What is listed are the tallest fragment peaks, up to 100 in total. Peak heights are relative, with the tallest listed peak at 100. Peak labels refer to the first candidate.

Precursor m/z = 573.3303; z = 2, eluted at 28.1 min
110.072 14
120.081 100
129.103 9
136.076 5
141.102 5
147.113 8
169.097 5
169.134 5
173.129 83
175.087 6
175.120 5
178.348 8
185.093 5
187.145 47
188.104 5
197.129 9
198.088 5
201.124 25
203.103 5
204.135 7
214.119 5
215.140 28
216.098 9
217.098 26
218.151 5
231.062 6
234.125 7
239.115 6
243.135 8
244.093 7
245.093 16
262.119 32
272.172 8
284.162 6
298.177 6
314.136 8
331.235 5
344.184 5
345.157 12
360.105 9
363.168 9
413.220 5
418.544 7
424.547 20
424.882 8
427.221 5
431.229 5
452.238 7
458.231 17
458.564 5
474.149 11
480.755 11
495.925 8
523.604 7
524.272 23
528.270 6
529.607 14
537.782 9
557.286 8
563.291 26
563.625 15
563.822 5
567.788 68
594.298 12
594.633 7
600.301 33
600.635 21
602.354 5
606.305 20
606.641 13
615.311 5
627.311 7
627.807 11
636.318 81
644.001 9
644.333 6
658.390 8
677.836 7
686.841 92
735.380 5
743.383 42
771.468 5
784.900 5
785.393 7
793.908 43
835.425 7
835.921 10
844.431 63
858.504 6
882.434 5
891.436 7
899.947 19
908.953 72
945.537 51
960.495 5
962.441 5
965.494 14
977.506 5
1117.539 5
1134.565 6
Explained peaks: 173.13 a2 | 945.54 y9 | 201.12 b2 | 129.10 y1-H2O | 658.39 y6 | 147.11 y1 | 858.50 y8 | 331.24 y3 | 218.15 y2 | 771.47 y7
Candidate: TVSSLNNVLAK [very likely]
Modified residues: none
Formula: C49H88N14O17
Calculated mass: 1144.6452 Da
Share of listed intensity explained: 13%
Order not shown by the fragments: T1-V2, N6-V8

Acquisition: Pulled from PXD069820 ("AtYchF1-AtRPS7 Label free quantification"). The sample is from Arabidopsis thaliana. Experimental condition: material: whole seedlings; time: 11 days old. Proteins were subjected to digestion with trypsin. Precursors were fragmented using HCD; instrument: Orbitrap Fusion Lumos.